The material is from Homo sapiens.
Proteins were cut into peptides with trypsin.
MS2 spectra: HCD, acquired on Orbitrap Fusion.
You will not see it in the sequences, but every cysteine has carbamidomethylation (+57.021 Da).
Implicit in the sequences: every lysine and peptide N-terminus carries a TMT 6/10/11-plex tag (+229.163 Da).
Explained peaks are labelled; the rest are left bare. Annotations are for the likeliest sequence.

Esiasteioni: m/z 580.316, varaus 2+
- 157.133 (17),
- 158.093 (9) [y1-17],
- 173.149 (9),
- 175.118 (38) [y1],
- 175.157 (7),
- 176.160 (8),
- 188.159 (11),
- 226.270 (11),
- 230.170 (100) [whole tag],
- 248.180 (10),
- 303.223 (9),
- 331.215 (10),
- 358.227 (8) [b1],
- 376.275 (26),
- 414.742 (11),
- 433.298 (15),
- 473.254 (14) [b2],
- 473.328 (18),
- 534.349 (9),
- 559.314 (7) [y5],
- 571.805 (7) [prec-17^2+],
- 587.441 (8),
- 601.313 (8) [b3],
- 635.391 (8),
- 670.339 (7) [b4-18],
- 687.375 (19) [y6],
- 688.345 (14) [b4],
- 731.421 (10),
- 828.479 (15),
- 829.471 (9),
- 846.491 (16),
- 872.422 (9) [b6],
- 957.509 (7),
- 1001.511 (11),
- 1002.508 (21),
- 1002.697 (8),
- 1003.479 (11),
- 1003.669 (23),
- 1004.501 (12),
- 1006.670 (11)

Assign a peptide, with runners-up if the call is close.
{"QDQSPSLR": "99%"}

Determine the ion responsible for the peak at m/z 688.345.
Ion: b4. m/z: 688.345. Corresponds to the first 4 residues (QDQS), charge 1+.

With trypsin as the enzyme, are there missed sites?
No site was missed.